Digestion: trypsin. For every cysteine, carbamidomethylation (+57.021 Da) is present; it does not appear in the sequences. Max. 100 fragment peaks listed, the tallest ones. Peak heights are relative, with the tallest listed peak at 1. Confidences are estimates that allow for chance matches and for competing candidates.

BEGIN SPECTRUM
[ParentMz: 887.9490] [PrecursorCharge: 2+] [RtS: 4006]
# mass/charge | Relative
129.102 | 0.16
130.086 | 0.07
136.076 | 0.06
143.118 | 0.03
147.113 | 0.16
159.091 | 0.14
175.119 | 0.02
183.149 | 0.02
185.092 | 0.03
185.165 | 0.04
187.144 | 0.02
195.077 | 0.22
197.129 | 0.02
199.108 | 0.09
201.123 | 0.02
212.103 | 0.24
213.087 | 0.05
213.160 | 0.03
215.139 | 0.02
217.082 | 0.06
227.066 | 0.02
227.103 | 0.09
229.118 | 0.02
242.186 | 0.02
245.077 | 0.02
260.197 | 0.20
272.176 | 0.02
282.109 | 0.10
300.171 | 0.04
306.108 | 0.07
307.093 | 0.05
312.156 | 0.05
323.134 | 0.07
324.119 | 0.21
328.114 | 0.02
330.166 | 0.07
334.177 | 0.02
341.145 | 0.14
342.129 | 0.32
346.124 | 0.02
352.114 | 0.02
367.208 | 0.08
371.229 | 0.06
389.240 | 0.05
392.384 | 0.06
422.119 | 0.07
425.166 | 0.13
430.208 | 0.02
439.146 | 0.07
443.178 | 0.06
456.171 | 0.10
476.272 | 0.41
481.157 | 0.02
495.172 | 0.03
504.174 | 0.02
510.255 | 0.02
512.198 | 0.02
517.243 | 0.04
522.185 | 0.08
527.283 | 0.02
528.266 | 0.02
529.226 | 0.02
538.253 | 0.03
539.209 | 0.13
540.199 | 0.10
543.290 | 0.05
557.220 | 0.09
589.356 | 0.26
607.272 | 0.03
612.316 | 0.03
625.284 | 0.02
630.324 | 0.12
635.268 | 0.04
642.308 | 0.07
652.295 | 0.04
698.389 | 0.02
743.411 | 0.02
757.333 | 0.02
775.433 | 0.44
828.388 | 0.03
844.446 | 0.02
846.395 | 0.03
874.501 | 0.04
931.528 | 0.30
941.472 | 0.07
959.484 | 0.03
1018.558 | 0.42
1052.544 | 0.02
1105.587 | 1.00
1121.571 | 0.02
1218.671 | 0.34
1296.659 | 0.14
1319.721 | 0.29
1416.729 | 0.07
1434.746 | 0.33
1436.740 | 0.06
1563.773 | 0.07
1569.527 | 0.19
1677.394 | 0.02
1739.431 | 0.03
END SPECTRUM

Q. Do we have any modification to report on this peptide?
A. No modifications to list.

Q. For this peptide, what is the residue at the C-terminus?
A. It is lysine (K).

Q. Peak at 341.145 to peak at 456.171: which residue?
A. It works out to 115.026, which fits aspartate (D) (residue mass 115.027).

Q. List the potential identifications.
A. NPEDTLSSGVWLSELK (firm, 99%)

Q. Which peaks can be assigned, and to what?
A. 147.113 y1 | 260.197 y2 | 389.240 y3 | 476.272 y4 | 589.356 y5 | 775.433 y6 | 874.501 y7 | 931.528 y8 | 1018.558 y9 | 1105.587 y10 | 1218.671 y11 | 1319.721 y12 | 1434.746 y13 | 212.103 b2 | 341.145 b3 | 456.171 b4 | 557.220 b5 | 757.333 b7 | 129.102 y1-H2O | 130.086 y1-NH3 | 242.186 y2-H2O | 371.229 y3-H2O | 1416.729 y13-H2O | 195.077 b2-NH3 | 323.134 b3-H2O | 324.119 b3-NH3 | 439.146 b4-NH3 | 539.209 b5-H2O | 652.295 b6-H2O | 529.226 a5 | 187.144 internal TL-CO | 197.129 internal TL-H2O | 199.108 internal PE-CO | 201.123 internal LS | 215.139 internal TL | 217.082 internal DT | 227.066 internal ED-H2O | 227.103 internal PE | 245.077 internal ED | 272.176 internal WL-CO | 300.171 internal WL | 312.156 internal DTL-H2O | 328.114 internal EDT-H2O | 330.166 internal DTL | 342.129 internal PED | 346.124 internal EDT | 430.208 internal SGVW | 443.178 internal PEDT | 159.091 imm W

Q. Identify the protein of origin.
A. 200-kDa GPI-anchored surface glycoprotein (A0A3Q0KCT5), residues 1365 to 1380 (other genes whose proteins hold it: 1).

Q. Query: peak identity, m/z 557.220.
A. m/z 557.220: b5, the first 5 residues (NPEDT), charge 1+.

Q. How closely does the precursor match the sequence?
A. Calculated m/z 887.9465 implies an error of +2.8 ppm.

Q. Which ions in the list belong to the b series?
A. b2, b3, b4, b5 and b7.